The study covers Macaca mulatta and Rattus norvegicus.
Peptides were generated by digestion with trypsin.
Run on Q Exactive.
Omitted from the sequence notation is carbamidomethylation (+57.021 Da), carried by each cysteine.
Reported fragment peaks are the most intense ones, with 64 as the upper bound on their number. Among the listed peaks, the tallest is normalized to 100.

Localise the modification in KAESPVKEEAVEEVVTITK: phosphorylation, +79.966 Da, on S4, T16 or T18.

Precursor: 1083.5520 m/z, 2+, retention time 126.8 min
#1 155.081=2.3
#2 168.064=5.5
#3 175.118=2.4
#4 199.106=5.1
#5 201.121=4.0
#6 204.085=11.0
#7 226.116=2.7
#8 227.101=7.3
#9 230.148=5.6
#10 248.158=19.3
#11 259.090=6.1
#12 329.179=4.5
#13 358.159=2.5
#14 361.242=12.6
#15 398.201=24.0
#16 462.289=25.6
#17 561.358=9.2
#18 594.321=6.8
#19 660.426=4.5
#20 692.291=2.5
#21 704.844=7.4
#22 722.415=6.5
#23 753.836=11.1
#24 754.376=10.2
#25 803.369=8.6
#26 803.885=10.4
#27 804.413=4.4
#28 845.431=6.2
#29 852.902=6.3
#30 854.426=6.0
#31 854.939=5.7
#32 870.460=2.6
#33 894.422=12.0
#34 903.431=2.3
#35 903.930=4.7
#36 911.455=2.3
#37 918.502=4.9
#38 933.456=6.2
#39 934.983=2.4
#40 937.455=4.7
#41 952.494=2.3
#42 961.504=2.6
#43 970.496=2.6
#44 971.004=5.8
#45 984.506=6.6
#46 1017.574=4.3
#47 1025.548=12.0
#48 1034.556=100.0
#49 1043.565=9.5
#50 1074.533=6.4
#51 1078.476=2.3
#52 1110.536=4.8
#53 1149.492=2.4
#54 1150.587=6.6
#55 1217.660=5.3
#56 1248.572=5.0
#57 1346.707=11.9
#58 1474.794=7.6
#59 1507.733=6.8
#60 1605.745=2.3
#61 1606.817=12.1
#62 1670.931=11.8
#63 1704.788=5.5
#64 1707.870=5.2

It is on S4, making the peptide KAES(+79.97)PVKEEAVEEVVTITK. There is a fit between y4 at 462.289, y12 at 1346.707 and y15 at 1670.931 and S4, and none between y4 at 462.289, y12 at 1346.707 and y15 at 1670.931 and T16. y2 at 248.158, y3 at 361.242 and y4 at 462.289 will fit S4 but will not fit T18.

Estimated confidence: 99%
Fragment ions:
* 248.158 = y2 +TK
* 361.242 = y3 +I
* 462.289 = y4 +T
* 561.358 = y5 +V
* 660.426 = y6 +V
* 918.502 = y8 +EE
* 1017.574 = y9 +V
* 1217.660 = y11 +EA
* 1346.707 = y12 +E
* 1474.794 = y13 +K
* 1670.931 = y15 +PV
* 329.179 = b3 +KAE
* 692.291 = b6 +S(+79.97)PV
* 1078.476 = b9 +KEE
* 1248.572 = b11 +AV
* 753.836 = b13++ +EE
* 1605.745 = b14 +V
* 803.369 = b14++
* 1704.788 = b15 +V
* 852.902 = b15++
* 903.431 = b16++ +T
* 230.148 = y2-H2O
* 870.460 = y16-H3PO4++
* 934.983 = y17-H3PO4++
* 970.496 = y18-H3PO4++
* 398.201 = b4-H3PO4
* 594.321 = b6-H3PO4
* 722.415 = b7-H3PO4
* 1150.587 = b11-H3PO4
* 704.844 = b13-H3PO4++
* 1507.733 = b14-H3PO4
* 754.376 = b14-H3PO4++
* 1606.817 = b15-H3PO4
* 1707.870 = b16-H3PO4
* 854.426 = b16-H3PO4++
* 894.422 = b16-H2O++
* 961.504 = b18-H3PO4++
* 1034.556 = precursor-H3PO4++
* 1074.533 = precursor-H2O++
* 201.121 = int(VT)
* 259.090 = int(EE)
* 358.159 = int(VEE)
* 903.930 = b16++ iso1
* 971.004 = y18-H3PO4++ iso1